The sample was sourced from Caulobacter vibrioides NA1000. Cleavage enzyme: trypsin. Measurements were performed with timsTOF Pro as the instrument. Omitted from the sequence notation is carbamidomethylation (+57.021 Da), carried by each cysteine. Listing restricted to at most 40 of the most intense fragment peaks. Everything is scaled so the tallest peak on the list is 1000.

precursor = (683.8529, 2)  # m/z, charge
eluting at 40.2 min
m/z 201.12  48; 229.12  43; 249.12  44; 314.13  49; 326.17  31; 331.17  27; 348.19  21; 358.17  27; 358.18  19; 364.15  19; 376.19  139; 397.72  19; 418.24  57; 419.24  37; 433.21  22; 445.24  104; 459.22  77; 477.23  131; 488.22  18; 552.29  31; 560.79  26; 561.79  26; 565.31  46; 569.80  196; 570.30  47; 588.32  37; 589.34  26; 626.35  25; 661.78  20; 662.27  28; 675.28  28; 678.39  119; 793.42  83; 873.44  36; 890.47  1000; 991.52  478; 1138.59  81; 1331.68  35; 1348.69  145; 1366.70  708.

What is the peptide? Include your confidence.
DLFTPDLFKDR
Reliability: very strong, 99%
Lower-ranked matches: -

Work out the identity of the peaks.
418.24  y3
565.31  y4
678.39  y5
793.42  y6
890.47  y7
991.52  y8
1138.59  y9
569.80  y9++
626.35  y10++
229.12  b2
376.19  b3
477.23  b4
873.44  y7-NH3
560.79  y9-H2O++
358.18  b3-H2O
459.22  b4-H2O
201.12  a2
348.19  a3
1366.70  precursor
249.12  internal FT
314.13  internal TPD
326.17  internal PDL

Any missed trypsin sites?
n = 1; after K9.

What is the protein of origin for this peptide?
Protein-L-isoaspartate O-methyltransferase (pcm, B8GX51), residues 43 to 53.